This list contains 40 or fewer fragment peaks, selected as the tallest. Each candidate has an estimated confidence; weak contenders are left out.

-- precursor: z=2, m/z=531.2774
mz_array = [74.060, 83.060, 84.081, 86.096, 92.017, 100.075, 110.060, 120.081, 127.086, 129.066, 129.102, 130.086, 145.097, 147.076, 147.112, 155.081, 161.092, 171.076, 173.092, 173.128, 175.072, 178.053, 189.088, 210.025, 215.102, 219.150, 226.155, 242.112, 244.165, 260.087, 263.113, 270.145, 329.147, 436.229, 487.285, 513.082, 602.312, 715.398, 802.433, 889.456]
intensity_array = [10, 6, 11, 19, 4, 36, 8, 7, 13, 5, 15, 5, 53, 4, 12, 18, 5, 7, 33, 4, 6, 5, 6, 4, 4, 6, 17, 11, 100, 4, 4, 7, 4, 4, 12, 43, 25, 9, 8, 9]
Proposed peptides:
1. ATSSLDSGVPK [high]
Chemical formula: C44H76N12O18
Calculated monoisotopic mass: 1060.5401 Da
Intensity explained: 72%
Bonds covered: 7 of 10
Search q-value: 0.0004
Cleavage: one end was not made by the enzyme
Order not fixed by the main ion series: A1-T2, S7-V9
Ion assignments: 147.112 [y1+], 244.165 [y2+], 487.285 [y5+], 602.312 [y6+], 715.398 [y7+], 802.433 [y8+], 889.456 [y9+], 173.092 [b2+], 129.102 [y1-H2O+], 130.086 [y1-NH3+], 226.155 [y2-H2O+], 436.229 [y9-H2O++], 155.081 [b2-H2O+], 242.112 [b3-H2O+], 329.147 [b4-H2O+], 145.097 [a2+], 147.076 [internal SS-CO], 161.092 [internal TS-CO], 171.076 [internal TS-H2O], 175.072 [internal SS], 189.088 [internal TS], 260.087 [internal DSG], 74.060 [Imm-T], 84.081 [Imm-K-NH3], 86.096 [Imm-L/I]

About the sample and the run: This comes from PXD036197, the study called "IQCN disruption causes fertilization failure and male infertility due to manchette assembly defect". The sample was prepared from Mus musculus. The peptides result from digestion with trypsin. Instrument | Q Exactive HF. Fragment m/z values are singly charged equivalents where a charge could be assigned, and as recorded otherwise.